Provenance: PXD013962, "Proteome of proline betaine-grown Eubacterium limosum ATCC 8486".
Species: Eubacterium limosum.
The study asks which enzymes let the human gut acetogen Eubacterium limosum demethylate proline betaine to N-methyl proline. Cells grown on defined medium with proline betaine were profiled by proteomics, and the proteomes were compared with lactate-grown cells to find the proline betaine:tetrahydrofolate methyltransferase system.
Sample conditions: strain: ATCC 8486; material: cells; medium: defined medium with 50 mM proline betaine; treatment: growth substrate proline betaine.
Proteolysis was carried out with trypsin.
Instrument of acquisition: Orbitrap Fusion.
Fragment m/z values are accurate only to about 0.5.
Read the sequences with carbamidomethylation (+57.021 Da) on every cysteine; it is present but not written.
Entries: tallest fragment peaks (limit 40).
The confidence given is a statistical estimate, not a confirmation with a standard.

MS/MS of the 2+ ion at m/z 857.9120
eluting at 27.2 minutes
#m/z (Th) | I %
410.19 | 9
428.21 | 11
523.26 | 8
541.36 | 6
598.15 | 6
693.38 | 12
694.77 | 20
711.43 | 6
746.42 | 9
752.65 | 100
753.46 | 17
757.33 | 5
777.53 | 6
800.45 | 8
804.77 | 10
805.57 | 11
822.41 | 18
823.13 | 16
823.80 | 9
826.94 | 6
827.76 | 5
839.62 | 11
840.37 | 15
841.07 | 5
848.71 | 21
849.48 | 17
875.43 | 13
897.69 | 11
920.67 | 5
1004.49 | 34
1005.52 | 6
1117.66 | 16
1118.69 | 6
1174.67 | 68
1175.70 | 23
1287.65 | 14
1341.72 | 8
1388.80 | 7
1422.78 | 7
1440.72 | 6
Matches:
1. YYTIGLEENEEVQK (firm, 99%)
Modifications: none
Precursor error: -0.2 ppm
Intensity explained: 58%
Backbone bonds with an ion: 9 of 13
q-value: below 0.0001
Source protein: Probable cell division protein WhiA (whiA, A0AAC9QVG5)
Protein positions: 86-99
Observed mass: 1713.809 Da
Explained peaks:
410.19: b3-H2O
428.21: b3
523.26: b4-H2O
541.36: b4
693.38: b6-H2O
694.77: y12 2+
711.43: b6
746.42: y6
822.41: b7-H2O
840.37: b7
848.71: precursor-H2O 2+
875.43: y7
1004.49: y8
1005.52: y8 iso1
1117.66: y9
1118.69: y9 iso1
1174.67: y10
1175.70: y10 iso1
1287.65: y11
1341.72: b11
1388.80: y12
1422.78: b12-H2O
1440.72: b12